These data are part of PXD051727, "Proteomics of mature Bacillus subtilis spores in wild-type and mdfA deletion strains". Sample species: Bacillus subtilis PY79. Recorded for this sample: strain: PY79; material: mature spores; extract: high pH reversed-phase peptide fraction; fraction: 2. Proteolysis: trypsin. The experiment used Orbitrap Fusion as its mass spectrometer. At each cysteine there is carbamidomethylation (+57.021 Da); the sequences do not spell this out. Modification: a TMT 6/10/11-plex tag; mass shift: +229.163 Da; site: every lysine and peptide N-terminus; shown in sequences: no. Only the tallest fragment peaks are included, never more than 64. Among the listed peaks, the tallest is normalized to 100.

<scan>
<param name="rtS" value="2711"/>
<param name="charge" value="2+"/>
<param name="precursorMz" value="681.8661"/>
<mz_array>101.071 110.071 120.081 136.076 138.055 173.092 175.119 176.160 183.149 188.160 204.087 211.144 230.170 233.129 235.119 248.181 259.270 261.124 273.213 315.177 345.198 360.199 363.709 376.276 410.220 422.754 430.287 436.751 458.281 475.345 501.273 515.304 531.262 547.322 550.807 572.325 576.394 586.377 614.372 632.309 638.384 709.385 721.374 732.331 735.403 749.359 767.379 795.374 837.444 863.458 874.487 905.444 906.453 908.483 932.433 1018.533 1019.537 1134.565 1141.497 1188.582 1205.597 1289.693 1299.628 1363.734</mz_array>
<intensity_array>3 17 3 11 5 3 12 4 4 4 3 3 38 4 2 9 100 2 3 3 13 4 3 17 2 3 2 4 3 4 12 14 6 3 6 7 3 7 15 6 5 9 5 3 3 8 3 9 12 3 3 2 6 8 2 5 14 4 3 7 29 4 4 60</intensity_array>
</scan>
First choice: DIGVPYENAR (confidence 0.99)
Modified residues: only the fixed ones; Monoisotopic mass: 1361.7142 Da; Precursor mass error: +2.5 ppm; Protein: Sirohydrochlorin ferrochelatase (sirB, O34632); Location: 119-128
Peaks accounted for: 136.08 (Imm-Y), 175.12 (y1), 230.17 (intact tag), 345.20 (b1), 360.20 (y3), 430.29 (a2), 458.28 (b2), 515.30 (b3), 586.38 (a4), 614.37 (b4), 732.33 (y6-NH3), 749.36 (y6), 874.49 (b6), 905.44 (y8), 1018.53 (y9)